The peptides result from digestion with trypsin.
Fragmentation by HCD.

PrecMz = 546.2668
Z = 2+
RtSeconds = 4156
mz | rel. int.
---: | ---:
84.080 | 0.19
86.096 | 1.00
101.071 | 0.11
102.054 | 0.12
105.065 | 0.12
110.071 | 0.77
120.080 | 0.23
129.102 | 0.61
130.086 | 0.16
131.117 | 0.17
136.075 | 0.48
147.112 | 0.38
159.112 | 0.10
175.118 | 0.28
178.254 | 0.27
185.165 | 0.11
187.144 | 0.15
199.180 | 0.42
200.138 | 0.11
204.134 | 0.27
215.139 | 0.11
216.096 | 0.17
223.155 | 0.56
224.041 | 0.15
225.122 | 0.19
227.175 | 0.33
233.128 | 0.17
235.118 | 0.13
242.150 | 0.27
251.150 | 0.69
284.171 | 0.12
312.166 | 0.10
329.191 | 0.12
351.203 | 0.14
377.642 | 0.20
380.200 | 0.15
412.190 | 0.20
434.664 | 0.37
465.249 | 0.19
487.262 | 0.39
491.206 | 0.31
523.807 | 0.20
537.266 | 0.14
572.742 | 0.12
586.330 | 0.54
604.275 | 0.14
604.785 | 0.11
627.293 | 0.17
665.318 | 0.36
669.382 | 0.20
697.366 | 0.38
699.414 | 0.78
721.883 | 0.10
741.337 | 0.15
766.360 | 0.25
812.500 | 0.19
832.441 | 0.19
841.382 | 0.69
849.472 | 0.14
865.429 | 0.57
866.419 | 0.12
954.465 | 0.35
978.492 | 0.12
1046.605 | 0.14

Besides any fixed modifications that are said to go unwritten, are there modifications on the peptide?
No, nothing to report.

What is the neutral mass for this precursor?
A neutral mass of 1090.519 Da follows from (m/z − 1.00728) × 2.

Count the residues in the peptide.
Number of residues: 9.

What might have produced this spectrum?
* HLFNDNFGK, very high

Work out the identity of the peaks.
Imm-K-17 84.080
Imm-L/I 86.096
Imm-H 110.071
Imm-F 120.080
y1-18 129.102
y1-17 130.086
y1 147.112
y2 204.134
a2 223.155
y4(2+) 233.128
b2 251.150
y3 351.203
y7-18(2+) 412.190
y4 465.249
p-18(2+) 537.266
b5 627.293
b6 741.337
y7 841.382
y8 954.465
Probably mixed in: LQM(+15.99)EAPHIIVGTPGR/3 at m/z 545.63, with y1 175.118, b2 242.150, y3 329.191, y5 487.262, y6 586.330, y7 699.414, y8 812.500, y10 1046.605